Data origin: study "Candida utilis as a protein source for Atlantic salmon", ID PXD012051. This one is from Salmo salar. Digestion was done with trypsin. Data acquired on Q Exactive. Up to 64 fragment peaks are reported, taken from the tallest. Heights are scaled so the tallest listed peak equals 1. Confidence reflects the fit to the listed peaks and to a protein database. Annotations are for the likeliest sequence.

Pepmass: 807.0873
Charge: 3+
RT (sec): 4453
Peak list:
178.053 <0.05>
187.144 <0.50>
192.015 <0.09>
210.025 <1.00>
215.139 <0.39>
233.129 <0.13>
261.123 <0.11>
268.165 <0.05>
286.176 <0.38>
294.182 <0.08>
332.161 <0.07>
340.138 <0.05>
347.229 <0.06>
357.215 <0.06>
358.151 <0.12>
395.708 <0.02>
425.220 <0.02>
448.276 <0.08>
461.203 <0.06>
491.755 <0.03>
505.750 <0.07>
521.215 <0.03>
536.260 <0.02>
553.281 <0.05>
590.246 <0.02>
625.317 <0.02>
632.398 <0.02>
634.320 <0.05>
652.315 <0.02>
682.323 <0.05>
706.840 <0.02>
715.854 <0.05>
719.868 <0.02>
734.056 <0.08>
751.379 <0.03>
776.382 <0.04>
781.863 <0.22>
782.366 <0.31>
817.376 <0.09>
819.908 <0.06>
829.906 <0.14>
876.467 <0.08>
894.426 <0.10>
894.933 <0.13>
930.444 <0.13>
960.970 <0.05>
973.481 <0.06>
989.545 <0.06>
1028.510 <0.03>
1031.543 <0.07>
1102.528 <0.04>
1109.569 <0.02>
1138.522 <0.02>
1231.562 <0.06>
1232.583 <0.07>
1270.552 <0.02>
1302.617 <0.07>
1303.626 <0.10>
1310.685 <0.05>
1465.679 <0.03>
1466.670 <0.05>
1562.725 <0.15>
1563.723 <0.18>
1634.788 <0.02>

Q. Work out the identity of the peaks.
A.
ion	m/z
y3	347.229
y4	448.276
y6	632.398
y8	876.467
y9	989.545
y12	1310.685
y18^2	1031.543
b3	358.151
b4	521.215
b6	776.382
b8^2	505.750
b9	1109.569
b11^2	634.320
b12^2	715.854
b14^2	829.906
b15^2	894.426
b3-18	340.138
b11-18^2	625.317
b12-18^2	706.840
b18-17^2	1028.510
b15^2+i	894.933

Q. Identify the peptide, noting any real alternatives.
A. YGHYVRPHVGTYLDEAITSIK (confidence 0.99)